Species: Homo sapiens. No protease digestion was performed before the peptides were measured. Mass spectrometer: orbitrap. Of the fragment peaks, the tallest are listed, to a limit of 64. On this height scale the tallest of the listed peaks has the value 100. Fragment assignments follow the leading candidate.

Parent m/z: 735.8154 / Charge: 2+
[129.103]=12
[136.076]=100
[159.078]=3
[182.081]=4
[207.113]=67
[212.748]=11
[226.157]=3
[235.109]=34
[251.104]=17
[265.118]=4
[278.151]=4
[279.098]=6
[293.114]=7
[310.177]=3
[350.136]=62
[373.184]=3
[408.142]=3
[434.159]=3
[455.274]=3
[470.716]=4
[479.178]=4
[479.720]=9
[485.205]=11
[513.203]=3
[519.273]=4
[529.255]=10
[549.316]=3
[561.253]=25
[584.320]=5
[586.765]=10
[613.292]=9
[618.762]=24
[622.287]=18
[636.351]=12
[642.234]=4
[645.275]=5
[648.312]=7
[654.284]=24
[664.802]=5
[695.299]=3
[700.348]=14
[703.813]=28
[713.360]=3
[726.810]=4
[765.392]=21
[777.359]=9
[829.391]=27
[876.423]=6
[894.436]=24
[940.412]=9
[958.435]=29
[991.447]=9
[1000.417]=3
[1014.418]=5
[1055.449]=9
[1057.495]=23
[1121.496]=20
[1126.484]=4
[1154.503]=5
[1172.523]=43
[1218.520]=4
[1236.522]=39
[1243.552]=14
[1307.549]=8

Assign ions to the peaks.
imm. Y: 136.08
y1: 182.08
a2: 207.11
b2: 235.11
int(DY-CO): 251.10
int(YE-CO): 265.12
int(DY): 279.10
int(YE): 293.11
y2: 310.18
b3: 350.14
int(ESR): 373.18
int(DYE): 408.14
y7-H2O 2+: 470.72
int(ADYE): 479.18
y7 2+: 479.72
a4: 485.21
b4: 513.20
int(SRM[+15.9949]K): 519.27
y8-CH4SO 2+: 529.26
y4-CH4SO: 549.32
y8 2+: 561.25
y9-CH4SO 2+: 586.77
y9 2+: 618.76
y10-CH4SO 2+: 622.29
y5-CH4SO: 636.35
b5: 642.23
b10 2+: 645.28
y10 2+: 654.28
y5: 700.35
precursor-CH4SO 2+: 703.81
precursor-H2O 2+: 726.81
y6-CH4SO: 765.39
y6: 829.39
y7-CH4SO: 894.44
y7-H2O: 940.41
y7: 958.44
b8: 1014.42
y8-CH4SO: 1057.50
y8: 1121.50
y9-CH4SO: 1172.52
y9-H2O: 1218.52
y9: 1236.52
y10: 1307.55

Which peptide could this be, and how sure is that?
YADYEESRM[+15.9949]KY [secure]

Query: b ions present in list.
b2, b3, b4, b5, b8 and b10.

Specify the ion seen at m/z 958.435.
m/z 958.435 is labelled y7, which refers to the last 7 residues (EESRMKY), charge 1+.